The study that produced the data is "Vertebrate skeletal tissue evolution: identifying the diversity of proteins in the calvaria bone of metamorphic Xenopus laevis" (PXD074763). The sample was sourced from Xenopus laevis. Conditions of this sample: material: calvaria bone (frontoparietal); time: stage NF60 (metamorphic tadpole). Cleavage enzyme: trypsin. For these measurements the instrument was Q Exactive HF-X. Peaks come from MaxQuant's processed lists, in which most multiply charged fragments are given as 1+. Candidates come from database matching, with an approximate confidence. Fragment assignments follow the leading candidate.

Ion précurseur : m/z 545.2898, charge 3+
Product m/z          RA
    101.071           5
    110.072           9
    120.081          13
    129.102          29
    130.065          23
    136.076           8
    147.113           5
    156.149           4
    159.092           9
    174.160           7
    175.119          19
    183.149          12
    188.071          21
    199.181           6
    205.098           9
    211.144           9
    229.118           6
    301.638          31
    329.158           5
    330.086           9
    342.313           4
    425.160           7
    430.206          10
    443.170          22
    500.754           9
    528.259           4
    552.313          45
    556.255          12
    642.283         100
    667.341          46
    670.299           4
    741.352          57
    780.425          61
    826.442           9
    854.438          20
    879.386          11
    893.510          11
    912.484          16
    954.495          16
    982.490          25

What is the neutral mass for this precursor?
Mass (neutral) 1632.848 Da, computed as (m/z − 1.00728) × 3.

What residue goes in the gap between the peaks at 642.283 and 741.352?
Here the gap is 99.069, a match for valine (V) with its residue mass of 99.068.

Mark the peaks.
175.119	y1 +R
552.313	y4 +TYL
667.341	y5 +D
780.425	y6 +I
893.510	y7 +I
329.158	b3 +RGD
430.206	b4 +T
642.283	b6 +PD
741.352	b7 +V
854.438	b8 +I
826.442	a8
229.118	internal ID
136.076	imm Y

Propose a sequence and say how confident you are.
1) RGDTPDVIIDTYLR (99%)

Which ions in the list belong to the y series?
y1, y4, y5, y6 and y7.

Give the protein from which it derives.
C-type lectin domain family 11 member A (LOC108697260, A0A8J1LDB6), residues 53 to 66; it is shared, with other genes numbering 2.